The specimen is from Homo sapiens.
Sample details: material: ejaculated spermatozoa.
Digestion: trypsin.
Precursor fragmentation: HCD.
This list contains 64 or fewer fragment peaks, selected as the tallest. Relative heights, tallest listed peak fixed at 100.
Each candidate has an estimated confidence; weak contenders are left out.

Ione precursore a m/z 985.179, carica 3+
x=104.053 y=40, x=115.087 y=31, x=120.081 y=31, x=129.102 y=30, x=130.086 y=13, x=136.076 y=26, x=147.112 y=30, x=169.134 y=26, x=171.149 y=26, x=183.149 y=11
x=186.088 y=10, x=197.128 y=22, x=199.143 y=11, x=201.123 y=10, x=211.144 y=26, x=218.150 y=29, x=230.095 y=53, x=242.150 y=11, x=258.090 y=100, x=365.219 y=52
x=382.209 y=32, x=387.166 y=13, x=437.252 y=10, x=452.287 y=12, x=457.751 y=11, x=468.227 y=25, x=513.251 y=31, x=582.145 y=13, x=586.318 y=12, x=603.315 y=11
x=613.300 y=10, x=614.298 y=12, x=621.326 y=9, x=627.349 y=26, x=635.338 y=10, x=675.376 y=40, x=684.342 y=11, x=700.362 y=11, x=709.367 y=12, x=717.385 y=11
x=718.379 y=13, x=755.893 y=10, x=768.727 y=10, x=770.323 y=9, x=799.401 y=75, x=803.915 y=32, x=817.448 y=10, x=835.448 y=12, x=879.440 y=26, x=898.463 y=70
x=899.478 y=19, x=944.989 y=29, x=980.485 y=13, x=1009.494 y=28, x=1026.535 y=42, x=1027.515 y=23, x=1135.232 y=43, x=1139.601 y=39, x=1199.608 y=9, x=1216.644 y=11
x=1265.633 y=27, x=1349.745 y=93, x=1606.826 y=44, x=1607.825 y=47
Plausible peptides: {"VVSTSFITPVGGAMPC[Carbamidomethyl]PLLQVGDYVFAK": "almost certain, 99%"}
Explained intensity: 77%
Bonds covered: 14 of 27
From protein: von Willebrand factor A domain-containing protein 3B (VWA3B, Q502W6)
Organism: Homo sapiens
Measured neutral mass: 2952.515 Da
Explained peaks:
x=104.053 y=40 M immonium, x=115.087 y=31 none, x=120.081 y=31 F immonium, x=129.102 y=30 y1-H2O, x=130.086 y=13 y1-NH3, x=136.076 y=26 Y immonium, x=147.112 y=30 y1, x=169.134 y=26 PV-CO internal, x=171.149 y=26 a2, x=183.149 y=11 PL-CO internal
x=186.088 y=10 GGA internal, x=197.128 y=22 PV internal, x=199.143 y=11 b2, x=201.123 y=10 y2-NH3, x=211.144 y=26 PL internal, x=218.150 y=29 y2, x=230.095 y=53 PC[Carbamidomethyl]-CO internal, x=242.150 y=11 LQ internal, x=258.090 y=100 PC[Carbamidomethyl] internal, x=365.219 y=52 y3
x=382.209 y=32 PVGGA internal, x=387.166 y=13 none, x=437.252 y=10 none, x=452.287 y=12 PLLQ internal, x=457.751 y=11 none, x=468.227 y=25 PC[Carbamidomethyl]PL internal, x=513.251 y=31 PVGGAM internal, x=582.145 y=13 none, x=586.318 y=12 none, x=603.315 y=11 b6-H2O
x=613.300 y=10 none, x=614.298 y=12 none, x=621.326 y=9 b6, x=627.349 y=26 y5, x=635.338 y=10 none, x=675.376 y=40 y12²⁺, x=684.342 y=11 none, x=700.362 y=11 none, x=709.367 y=12 PC[Carbamidomethyl]PLLQ internal, x=717.385 y=11 none
x=718.379 y=13 none, x=755.893 y=10 none, x=768.727 y=10 none, x=770.323 y=9 none, x=799.401 y=75 y7, x=803.915 y=32 y14²⁺, x=817.448 y=10 b8-H2O, x=835.448 y=12 b8, x=879.440 y=26 none, x=898.463 y=70 y8
x=899.478 y=19 none, x=944.989 y=29 none, x=980.485 y=13 none, x=1009.494 y=28 y9-NH3, x=1026.535 y=42 y9, x=1027.515 y=23 none, x=1135.232 y=43 none, x=1139.601 y=39 y10, x=1199.608 y=9 none, x=1216.644 y=11 b13
x=1265.633 y=27 none, x=1349.745 y=93 y12, x=1606.826 y=44 y14, x=1607.825 y=47 y14+i